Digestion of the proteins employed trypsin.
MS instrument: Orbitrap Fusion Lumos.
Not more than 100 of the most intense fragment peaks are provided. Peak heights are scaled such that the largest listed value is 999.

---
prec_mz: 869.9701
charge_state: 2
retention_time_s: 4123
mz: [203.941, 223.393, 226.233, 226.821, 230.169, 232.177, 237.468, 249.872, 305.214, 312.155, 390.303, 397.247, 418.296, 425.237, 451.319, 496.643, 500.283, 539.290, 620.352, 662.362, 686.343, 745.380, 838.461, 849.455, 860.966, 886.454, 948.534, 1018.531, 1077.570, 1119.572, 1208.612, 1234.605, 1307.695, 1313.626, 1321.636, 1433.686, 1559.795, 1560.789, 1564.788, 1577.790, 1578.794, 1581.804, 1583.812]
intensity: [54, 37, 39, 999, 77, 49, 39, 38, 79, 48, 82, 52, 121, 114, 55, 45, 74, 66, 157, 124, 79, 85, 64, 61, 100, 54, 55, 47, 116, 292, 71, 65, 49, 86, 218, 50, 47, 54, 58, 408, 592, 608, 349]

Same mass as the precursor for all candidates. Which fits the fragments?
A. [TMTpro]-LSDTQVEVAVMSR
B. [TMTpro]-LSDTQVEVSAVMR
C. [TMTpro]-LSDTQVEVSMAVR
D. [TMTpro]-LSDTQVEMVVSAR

D

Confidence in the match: 0.99
Interpreted peaks:
mz,ion
305.21,cleaved tag
390.30,a1
418.30,b1
620.35,b3
662.36,y6
849.46,b5
860.97,prec-18^2
948.53,b6
1018.53,y9
1077.57,b7
1119.57,y10
1208.61,b8
1234.61,y11
1307.70,b9
1321.64,y12